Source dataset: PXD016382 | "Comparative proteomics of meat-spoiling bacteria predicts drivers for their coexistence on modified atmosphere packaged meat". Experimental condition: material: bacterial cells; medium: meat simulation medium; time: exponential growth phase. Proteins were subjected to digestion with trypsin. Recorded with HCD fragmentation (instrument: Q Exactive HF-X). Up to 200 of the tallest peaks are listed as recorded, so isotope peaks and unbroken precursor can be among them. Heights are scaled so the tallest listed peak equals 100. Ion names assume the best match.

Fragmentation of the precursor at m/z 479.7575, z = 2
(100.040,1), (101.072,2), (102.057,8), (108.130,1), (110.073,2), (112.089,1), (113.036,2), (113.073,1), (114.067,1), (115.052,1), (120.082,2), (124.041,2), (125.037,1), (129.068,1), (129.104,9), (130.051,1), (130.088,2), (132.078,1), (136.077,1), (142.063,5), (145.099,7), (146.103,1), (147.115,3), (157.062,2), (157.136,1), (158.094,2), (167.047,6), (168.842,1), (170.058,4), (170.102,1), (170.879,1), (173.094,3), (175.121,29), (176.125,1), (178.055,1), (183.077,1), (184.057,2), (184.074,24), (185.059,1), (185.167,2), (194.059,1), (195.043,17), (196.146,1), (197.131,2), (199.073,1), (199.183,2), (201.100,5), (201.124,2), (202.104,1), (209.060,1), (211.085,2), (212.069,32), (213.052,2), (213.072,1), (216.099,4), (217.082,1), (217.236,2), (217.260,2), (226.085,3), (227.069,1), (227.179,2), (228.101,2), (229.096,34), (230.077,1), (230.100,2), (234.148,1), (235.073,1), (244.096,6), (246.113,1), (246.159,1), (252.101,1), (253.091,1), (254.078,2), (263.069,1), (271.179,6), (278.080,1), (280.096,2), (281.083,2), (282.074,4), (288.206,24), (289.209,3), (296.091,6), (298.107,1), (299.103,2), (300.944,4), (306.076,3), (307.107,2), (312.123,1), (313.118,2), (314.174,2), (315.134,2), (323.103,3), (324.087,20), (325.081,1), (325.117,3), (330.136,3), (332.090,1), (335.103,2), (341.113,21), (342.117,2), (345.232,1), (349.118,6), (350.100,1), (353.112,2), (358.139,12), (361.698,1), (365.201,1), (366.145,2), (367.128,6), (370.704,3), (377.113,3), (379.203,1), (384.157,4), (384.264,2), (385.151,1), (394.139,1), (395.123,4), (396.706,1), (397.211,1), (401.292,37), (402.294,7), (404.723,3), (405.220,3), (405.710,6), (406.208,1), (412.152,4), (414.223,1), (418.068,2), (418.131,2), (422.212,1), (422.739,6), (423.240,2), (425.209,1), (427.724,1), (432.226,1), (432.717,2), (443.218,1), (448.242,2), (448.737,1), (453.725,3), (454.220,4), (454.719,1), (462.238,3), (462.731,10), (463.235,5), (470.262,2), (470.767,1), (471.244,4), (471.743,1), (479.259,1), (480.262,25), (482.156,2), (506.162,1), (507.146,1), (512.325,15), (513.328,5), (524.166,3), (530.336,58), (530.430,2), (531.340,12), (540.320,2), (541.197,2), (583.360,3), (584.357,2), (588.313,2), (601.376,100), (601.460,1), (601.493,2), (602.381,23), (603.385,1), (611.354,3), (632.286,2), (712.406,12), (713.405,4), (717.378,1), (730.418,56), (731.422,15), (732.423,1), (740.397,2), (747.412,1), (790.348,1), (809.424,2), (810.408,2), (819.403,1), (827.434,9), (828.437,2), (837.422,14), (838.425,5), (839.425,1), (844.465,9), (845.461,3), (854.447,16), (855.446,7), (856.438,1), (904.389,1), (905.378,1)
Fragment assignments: 102.057 [imm E]; 112.089 [imm R-NH3]; 158.094 [y1-NH3+]; 175.121 [y1+]; 176.125 [y1+ iso1]; 199.183 [int(IL-CO)]; 201.100 [a2+]; 202.104 [a2+ iso1]; 211.085 [b2-H2O+]; 212.069 [b2-NH3+]; 213.072 [b2-NH3+ iso1]; 216.099 [int(NE-CO)]; 226.085 [int(NE-H2O)]; 227.179 [int(IL)]; 229.096 [b2+]; 230.100 [b2+ iso1]; 244.096 [int(NE)]; 271.179 [y2-NH3+]; 288.206 [y2+]; 289.209 [y2+ iso1]; 312.123 [int(EAE-H2O)]; 314.174 [int(AEI)]; 315.134 [int(NEA)]; 330.136 [int(EAE)]; 341.113 [b3-NH3+]; 342.117 [b3-NH3+ iso1]; 358.139 [b3+]; 384.264 [y3-NH3+]; 401.292 [y3+]; 402.294 [y3+ iso1]; 412.152 [b4-NH3+]; 414.223 [y7-NH3++]; 422.739 [y7++]; 423.240 [y7++ iso1]; 443.218 [int(EAEI)]; 471.244 [p-NH3++]; 471.743 [p-NH3++ iso1]; 512.325 [y4-H2O+]; 513.328 [y4-H2O+ iso1]; 530.336 [y4+]; 531.340 [y4+ iso1]; 541.197 [b5-NH3+]; 583.360 [y5-H2O+]; 601.376 [y5+]; 602.381 [y5+ iso1]; 603.385 [y5+ iso2]; 712.406 [y6-H2O+]; 713.405 [y6-H2O+ iso1]; 730.418 [y6+]; 731.422 [y6+ iso1]; 732.423 [y6+ iso2]; 827.434 [y7-NH3+]; 828.437 [y7-NH3+ iso1]; 844.465 [y7+]; 845.461 [y7+ iso1]
Ranked matches:
1) NNEAEILR (secure)
Chemical formula: C39H67N13O15 | Calculated monoisotopic mass: 957.4880 Da | Share of listed intensity explained: 60% | Bonds covered: 7 of 7 | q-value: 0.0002 | Observed mass: 957.500 Da | Residues the ladder does not order: none